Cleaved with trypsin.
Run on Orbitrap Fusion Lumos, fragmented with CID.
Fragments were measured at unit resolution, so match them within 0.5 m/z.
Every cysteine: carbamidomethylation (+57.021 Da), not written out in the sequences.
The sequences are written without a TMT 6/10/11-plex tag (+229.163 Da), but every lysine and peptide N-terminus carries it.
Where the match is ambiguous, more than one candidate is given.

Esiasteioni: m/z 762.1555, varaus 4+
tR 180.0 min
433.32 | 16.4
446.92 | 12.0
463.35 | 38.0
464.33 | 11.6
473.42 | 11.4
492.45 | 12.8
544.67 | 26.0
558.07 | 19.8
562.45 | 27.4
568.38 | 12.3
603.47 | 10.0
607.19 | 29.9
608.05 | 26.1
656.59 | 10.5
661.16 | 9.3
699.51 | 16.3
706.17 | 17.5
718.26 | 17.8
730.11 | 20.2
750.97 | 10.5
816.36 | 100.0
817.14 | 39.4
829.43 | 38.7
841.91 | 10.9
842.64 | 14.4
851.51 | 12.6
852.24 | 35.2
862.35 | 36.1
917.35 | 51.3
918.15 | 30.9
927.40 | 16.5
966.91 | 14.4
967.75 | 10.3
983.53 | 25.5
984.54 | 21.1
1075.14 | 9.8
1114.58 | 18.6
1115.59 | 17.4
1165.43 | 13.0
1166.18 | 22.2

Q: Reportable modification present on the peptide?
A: Negative.

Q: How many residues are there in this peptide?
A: A total of 23 residues.

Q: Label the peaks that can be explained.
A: [(816.36, "y13++"), (917.35, "y15++"), (463.35, "y2+"), (562.45, "y3+"), (544.67, "y13+++"), (983.53, "b6+"), (1114.58, "b7+"), (718.26, "y11++"), (699.51, "y4+"), (966.91, "y16++"), (842.64, "y14-H2O++"), (492.45, "b6++"), (851.51, "y14++"), (568.38, "y14+++"), (464.33, "y2+ 13C")]

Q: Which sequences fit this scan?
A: YITSCEMVMAPVHEAVVSLHVSK
How sure: 99%

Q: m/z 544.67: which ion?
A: m/z 544.67 is due to y13+++, that is, the last 13 residues (PVHEAVVSLHVSK), charge 3+.

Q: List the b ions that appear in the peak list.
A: b6 and b7.

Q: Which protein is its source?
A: THO complex subunit 2 (THOC2, Q8NI27), residues 849 to 871.

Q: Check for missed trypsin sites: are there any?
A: Count: 0.